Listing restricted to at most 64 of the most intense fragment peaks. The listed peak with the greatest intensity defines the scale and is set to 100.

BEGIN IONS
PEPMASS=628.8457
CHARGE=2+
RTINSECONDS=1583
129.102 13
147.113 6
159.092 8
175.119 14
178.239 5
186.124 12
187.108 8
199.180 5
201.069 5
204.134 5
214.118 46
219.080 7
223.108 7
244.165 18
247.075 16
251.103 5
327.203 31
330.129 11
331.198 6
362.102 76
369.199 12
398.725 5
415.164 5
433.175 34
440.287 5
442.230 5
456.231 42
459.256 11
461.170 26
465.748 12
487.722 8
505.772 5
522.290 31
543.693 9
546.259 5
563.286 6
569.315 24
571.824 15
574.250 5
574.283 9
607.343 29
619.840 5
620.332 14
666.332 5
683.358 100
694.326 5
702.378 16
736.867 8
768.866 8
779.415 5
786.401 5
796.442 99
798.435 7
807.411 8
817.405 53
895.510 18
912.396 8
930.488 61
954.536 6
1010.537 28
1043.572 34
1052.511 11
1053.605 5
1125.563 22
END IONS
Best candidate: [Carbamyl]-AVLIDKDQSPK, probable
Theoretical neutral mass: 1255.6772 Da; Precursor mass error: -0.3 ppm; Bonds covered: 10 of 10; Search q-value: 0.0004; Source protein: 3-hydroxyisobutyryl-CoA hydrolase, mitochondrial (HIBCH, Q6NVY1); Precursor neutral mass: 1255.677 Da
Peak labels: 147.113 y1 | 244.165 y2 | 331.198 y3 | 459.256 y4 | 574.283 y5 | 702.378 y6 | 817.405 y7 | 930.488 y8 | 465.748 y8^2+ | 1043.572 y9 | 522.290 y9^2+ | 571.824 y10^2+ | 214.118 b2 | 327.203 b3 | 440.287 b4 | 798.435 b7 | 129.102 y1-H2O | 442.230 y4-NH3 | 186.124 a2 | 619.840 prec-H2O^2+ | 620.332 prec-NH3^2+

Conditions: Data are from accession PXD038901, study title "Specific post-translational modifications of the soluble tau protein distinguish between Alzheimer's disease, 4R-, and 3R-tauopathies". The sample was prepared from Homo sapiens. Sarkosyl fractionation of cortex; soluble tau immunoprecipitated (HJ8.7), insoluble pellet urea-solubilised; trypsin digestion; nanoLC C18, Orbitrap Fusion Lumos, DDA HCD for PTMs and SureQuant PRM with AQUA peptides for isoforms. Sample conditions: material: post mortem brain cortex. The proteins underwent trypsin digestion. Acquisition: HCD on Orbitrap Fusion Lumos.